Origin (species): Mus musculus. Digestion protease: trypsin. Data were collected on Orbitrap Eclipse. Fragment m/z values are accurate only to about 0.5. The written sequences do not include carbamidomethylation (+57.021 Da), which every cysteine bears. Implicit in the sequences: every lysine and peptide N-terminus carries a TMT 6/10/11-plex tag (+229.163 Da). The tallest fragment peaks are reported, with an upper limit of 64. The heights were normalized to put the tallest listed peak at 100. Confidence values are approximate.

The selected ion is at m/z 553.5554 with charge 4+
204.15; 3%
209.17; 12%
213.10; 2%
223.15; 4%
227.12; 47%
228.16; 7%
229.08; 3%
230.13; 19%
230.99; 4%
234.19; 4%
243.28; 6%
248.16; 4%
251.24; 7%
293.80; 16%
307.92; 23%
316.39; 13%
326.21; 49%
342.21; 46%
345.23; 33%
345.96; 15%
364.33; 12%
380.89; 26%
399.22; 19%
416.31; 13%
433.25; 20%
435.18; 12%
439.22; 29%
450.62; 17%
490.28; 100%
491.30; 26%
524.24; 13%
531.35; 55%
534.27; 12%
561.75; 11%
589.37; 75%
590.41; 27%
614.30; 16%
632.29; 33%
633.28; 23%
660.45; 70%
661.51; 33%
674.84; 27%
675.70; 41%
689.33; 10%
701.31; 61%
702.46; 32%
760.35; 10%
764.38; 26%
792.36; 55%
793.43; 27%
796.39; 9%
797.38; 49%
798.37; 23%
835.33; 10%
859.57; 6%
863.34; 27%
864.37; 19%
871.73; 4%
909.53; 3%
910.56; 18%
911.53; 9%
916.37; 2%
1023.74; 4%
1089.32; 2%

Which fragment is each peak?
y2 433.25, y3 490.28, y4 589.37, y5 660.45, y6 797.38, y6 2+ 399.22, y7 910.56, y8 1023.74, y8 3+ 342.21, y9 2+ 561.75, y11 2+ 674.84, b1 416.31, b2 531.35, b3 632.29, b4 792.36, b5 863.34, b7 1089.32, b3-H2O 614.30, b15-H2O 2+ 909.53, a4 764.38, a5 835.33, y3 isotope 491.30, y4 isotope 590.41, y5 isotope 661.51, b4 isotope 793.43, y6 isotope 798.37, b5 isotope 864.37, y7 isotope 911.53

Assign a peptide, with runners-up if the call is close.
WDTCAPEVILHAVGGK (99%)

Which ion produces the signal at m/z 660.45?
Identity of m/z 660.45: y5 - the last 5 residues (AVGGK), charge 1+.

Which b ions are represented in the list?
b1, b2, b3, b4, b5 and b7.

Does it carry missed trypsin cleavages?
Zero missed sites.

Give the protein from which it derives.
3'(2'),5'-bisphosphate nucleotidase 1 (Bpnt1, Q9Z0S1), residues 246 to 261.